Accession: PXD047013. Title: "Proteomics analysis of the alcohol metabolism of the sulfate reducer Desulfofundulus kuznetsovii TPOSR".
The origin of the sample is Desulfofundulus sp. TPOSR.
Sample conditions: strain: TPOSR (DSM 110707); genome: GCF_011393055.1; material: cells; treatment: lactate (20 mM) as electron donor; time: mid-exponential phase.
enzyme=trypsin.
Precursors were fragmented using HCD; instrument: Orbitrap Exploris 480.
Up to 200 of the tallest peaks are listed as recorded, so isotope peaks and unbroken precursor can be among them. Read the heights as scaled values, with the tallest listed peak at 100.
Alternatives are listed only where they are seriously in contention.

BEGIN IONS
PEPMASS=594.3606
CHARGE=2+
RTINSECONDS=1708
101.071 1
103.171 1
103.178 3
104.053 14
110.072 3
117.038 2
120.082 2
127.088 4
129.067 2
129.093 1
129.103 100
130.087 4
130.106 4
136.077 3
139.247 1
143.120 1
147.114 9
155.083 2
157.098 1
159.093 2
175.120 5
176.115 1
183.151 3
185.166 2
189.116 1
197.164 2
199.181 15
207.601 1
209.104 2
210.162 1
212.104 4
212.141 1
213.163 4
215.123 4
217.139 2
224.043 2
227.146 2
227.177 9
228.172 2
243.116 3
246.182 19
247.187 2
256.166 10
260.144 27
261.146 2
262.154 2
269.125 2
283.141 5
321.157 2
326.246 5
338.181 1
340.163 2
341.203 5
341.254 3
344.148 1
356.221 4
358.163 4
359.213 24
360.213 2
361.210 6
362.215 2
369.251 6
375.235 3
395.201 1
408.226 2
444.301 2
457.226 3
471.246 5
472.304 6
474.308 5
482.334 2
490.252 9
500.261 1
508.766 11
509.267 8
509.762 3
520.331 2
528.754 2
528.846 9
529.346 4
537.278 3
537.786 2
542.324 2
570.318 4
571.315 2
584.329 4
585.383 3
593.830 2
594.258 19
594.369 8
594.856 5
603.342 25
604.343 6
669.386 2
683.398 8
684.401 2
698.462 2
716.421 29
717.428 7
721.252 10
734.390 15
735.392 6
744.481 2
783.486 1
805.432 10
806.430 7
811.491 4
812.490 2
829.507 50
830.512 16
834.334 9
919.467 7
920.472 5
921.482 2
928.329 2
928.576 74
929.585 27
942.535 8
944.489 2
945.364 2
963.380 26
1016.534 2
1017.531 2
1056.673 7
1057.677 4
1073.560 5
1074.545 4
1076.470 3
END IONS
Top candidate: MKVILLEDVK (99%)
Elemental formula: C54H98N12O15S
Monoisotopic mass: 1186.6995 Da
Mass error: +6.0 ppm
Bond coverage: 9 of 9
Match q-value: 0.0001
From protein: Large ribosomal subunit protein bL9 (rplI, A0A1M6D412)
Protein positions: 1-10
Observed mass: 1186.707 Da
Residues the ladder does not order: none
Peak identities: [(104.053, "imm. M"), (129.103, "y1-H2O"), (130.087, "y1-NH3"), (130.106, "y1-H2O M+1"), (147.114, "y1"), (185.166, "internal-VI-CO"), (199.181, "internal-IL-CO"), (213.163, "internal-VI"), (227.177, "internal-IL"), (228.172, "y2-H2O"), (243.116, "b2-NH3"), (246.182, "y2"), (247.187, "y2 M+1"), (260.144, "b2"), (261.146, "b2 M+1"), (326.246, "internal-VIL"), (341.203, "b3-H2O"), (341.254, "internal-KVI"), (344.148, "internal-EDV"), (356.221, "internal-LLE"), (358.163, "internal-LED"), (359.213, "b3"), (360.213, "b3 M+1"), (361.210, "y3"), (362.215, "y3 M+1"), (471.246, "internal-LLED"), (490.252, "y4"), (520.331, "y9-NH3^2+"), (585.383, "b5"), (603.342, "y5"), (604.343, "y5 M+1"), (698.462, "b6"), (716.421, "y6"), (717.428, "y6 M+1"), (811.491, "y7-H2O"), (812.490, "y7-H2O M+1"), (829.507, "y7"), (830.512, "y7 M+1"), (928.576, "y8"), (929.585, "y8 M+1"), (942.535, "b8"), (1056.673, "y9"), (1057.677, "y9 M+1")]